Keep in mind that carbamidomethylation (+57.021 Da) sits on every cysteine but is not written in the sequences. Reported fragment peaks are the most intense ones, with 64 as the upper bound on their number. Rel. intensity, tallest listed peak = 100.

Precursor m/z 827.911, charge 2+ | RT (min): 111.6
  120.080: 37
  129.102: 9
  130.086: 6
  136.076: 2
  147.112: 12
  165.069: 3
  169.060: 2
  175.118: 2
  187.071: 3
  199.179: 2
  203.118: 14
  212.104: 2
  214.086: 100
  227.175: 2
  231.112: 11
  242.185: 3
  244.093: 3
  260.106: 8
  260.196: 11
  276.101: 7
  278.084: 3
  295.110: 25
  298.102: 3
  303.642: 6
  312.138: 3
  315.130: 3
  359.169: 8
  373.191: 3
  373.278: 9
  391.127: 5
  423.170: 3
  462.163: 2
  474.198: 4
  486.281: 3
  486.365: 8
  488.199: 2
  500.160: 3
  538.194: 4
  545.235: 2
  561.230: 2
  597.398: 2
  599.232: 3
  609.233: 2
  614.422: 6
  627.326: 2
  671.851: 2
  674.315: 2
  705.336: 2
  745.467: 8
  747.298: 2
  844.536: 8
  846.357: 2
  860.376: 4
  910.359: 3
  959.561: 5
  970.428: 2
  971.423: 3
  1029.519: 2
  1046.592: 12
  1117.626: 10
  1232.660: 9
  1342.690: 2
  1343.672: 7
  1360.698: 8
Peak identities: imm F at 120.080; y1-18 at 129.102; y1-17 at 130.086; y1 at 147.112; internal-DA at 187.071; internal-LL-28 at 199.179; internal-LL at 227.175; b2-64 at 231.112; y2-18 at 242.185; internal-QD at 244.093; internal-MQ at 260.106; y2 at 260.196; internal-M(ox)Q at 276.101; b2 at 295.110; internal-QDA at 315.130; b3-64 at 359.169; internal-MQL at 373.191; y3 at 373.278; internal-M(ox)QD at 391.127; b3 at 423.170; internal-M(ox)QDA at 462.163; b4-64 at 474.198; y4 at 486.365; b4 at 538.194; b5-64 at 545.235; y5-17 at 597.398; b5 at 609.233; y5 at 614.422; y12-18^2+ at 671.851; y6 at 745.467; b7-64 at 747.298; y7 at 844.536; b8-64 at 846.357; b8 at 910.359; y8 at 959.561; y9 at 1046.592; y10 at 1117.626; y11 at 1232.660; y12-18 at 1342.690; y12-17 at 1343.672; y12 at 1360.698
Proposed sequence: FM(ox)QDASDVMQLLLK
How sure: 99%
Modified residues: oxidation on M2; Explained intensity: 62%; Cleavages seen: 12 of 13; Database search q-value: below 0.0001; Observed mass: 1653.807 Da

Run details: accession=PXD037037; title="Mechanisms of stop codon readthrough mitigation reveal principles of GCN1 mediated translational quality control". Organisms in this study: Caenorhabditis elegans and Homo sapiens. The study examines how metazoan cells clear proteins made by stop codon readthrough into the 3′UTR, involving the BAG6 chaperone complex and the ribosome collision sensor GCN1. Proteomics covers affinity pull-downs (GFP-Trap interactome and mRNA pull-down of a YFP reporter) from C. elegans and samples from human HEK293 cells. The protease here was trypsin. The peptide ions were fragmented by HCD; the mass spectrometer was Q Exactive HF.